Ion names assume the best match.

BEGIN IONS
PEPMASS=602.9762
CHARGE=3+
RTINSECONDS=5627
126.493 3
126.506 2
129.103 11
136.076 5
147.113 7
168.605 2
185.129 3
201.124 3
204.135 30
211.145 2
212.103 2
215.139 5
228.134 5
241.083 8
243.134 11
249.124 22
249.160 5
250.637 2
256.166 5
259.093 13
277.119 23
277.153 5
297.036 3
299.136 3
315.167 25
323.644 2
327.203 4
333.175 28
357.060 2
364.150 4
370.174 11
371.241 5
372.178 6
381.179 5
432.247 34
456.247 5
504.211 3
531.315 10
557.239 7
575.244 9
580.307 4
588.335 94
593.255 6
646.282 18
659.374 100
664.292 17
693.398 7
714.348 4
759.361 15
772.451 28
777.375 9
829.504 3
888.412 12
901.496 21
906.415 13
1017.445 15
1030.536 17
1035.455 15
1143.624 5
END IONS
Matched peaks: y1-H2O = 129.103; y1 = 147.113; internal AL = 185.129; y2 = 204.135; internal LE-CO = 215.139; internal AGV = 228.134; internal EE-H2O = 241.083; internal LE = 243.134; a2 = 249.124; internal GVV = 256.166; internal EE = 259.093; b2 = 277.119; y3-H2O = 315.167; internal AGVV = 327.203; y3 = 333.175; b3 = 364.150; internal LEE = 372.178; y4 = 432.247; y5 = 531.315; b6-H2O = 575.244; y6 = 588.335; b6 = 593.255; b7-H2O = 646.282; y7 = 659.374; b7 = 664.292; b8-H2O = 759.361; y8 = 772.451; b8 = 777.375; b9-H2O = 888.412; y9 = 901.496; b9 = 906.415; b10-H2O = 1017.445; y10 = 1030.536; b10 = 1035.455; y11 = 1143.624
Ranking:
1) FESAASALEEIAGVVEGK | 0.99
PTMs: none; Formula: C79H127N19O29; Precursor error: +1.1 ppm; Intensity explained: 87%; Cleavages seen: 14 of 17; From protein: Nucleolar protein 58 (SMACR_08272, A0A8S8ZKM5); Protein's organism: Sordaria macrospora; Precursor neutral mass: 1805.907 Da; Stretches of unproven order: F1-E2, A4-S6

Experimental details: organism=Sordaria macrospora. Recorded for this sample: strain: R19027 (wild type); genotype: wild type; genome: PRJNA391581; material: mycelium; time: 7 days; medium: BMM liquid medium; method: trypsin digestion, pH 8. The digest was prepared with trypsin.